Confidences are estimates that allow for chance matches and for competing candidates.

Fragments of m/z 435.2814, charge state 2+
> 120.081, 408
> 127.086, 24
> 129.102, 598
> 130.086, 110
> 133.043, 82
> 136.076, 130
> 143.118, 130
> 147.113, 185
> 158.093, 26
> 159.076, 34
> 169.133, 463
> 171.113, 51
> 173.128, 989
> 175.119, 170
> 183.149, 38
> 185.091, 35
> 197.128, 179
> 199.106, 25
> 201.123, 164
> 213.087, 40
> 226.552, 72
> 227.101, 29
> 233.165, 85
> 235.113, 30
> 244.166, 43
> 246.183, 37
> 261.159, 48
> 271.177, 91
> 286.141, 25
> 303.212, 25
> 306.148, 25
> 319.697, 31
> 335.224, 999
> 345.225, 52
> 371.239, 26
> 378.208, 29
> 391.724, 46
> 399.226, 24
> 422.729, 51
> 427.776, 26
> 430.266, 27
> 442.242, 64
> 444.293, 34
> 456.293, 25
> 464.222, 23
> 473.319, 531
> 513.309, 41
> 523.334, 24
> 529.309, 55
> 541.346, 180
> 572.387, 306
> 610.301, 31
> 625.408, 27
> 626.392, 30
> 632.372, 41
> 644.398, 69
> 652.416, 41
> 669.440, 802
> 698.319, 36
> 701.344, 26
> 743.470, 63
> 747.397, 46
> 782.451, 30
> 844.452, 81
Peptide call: SLPVGLRK
Certainty: 0.99
PTMs: none
Molecular formula: C39H72N12O10
Monoisotopic mass: 868.5494 Da
Precursor error: -1.4 ppm
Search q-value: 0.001
Precursor neutral mass: 868.548 Da
Order taken from the database: S1-L2, G5-L6
Fragment annotation: y6++ at 335.224; a2 at 173.128; y6 at 669.440; y1-H2O at 129.102; y4 at 473.319; internal PV-CO at 169.133; y5 at 572.387; y1 at 147.113; internal PV at 197.128; b2 at 201.123; internal GL-CO at 143.118; y1-NH3 at 130.086; internal GL at 171.113; y6-NH3 at 652.416; y2 at 303.212; y4-NH3 at 456.293; internal PVGLR at 523.334

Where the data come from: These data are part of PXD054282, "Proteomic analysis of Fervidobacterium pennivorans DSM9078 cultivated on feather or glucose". The sample derives from Fervidobacterium pennivorans DSM 9078. Recorded for this sample: strain: DSM 9078; genome: CP003260. The digestion used trypsin. Spectra from Orbitrap Exploris 480.